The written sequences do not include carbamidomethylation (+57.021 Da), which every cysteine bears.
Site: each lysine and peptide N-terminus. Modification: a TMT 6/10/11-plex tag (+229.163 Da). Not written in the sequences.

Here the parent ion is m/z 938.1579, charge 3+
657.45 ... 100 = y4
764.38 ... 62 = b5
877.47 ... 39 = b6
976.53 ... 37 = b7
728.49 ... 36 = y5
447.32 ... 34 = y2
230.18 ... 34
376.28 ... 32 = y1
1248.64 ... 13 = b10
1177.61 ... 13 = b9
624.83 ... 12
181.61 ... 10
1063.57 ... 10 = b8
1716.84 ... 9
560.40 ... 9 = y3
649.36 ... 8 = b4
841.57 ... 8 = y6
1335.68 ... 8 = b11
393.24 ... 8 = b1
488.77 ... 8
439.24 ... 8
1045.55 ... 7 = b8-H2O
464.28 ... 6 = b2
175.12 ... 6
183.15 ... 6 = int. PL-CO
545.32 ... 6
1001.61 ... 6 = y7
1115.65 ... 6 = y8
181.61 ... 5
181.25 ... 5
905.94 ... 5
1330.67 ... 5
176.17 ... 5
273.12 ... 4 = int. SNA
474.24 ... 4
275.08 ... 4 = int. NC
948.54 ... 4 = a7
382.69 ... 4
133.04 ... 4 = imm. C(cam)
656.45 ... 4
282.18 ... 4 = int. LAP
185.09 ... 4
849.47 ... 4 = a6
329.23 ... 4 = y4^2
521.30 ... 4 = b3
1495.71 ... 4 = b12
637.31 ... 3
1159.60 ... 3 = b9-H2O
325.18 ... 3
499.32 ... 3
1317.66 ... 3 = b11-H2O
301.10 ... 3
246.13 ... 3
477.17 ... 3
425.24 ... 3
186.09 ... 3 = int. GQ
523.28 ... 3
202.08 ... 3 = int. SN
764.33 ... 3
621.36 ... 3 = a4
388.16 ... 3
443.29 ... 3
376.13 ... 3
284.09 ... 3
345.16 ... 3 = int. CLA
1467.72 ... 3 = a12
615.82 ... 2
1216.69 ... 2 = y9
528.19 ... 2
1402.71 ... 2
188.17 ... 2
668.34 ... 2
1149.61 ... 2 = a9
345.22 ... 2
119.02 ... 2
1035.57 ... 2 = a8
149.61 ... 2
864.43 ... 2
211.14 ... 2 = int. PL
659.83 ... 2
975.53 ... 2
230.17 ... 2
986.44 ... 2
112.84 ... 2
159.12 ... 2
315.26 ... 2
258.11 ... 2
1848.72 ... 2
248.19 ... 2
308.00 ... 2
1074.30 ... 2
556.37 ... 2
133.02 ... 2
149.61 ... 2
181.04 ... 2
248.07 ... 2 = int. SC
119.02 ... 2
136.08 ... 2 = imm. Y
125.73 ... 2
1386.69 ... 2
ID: YAGQDIVSNASCTTNCLAPLAK
Confidence: 0.99
Elemental formula: C114[13C]8H200N30[15N]2O39S2
Monoisotopic mass: 2811.4301 Da
Mass error: +7.7 ppm
Bond coverage: 21 of 21
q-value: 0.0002
Protein match: Glyceraldehyde-3-phosphate dehydrogenase A (gapA, P0A9B4)
Location: 139-160

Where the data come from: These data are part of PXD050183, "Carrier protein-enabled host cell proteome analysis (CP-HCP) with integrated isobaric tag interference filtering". Origin (species): Escherichia coli. Digestion enzyme: trypsin. The peptide ions were fragmented by HCD; the mass spectrometer was Orbitrap Fusion.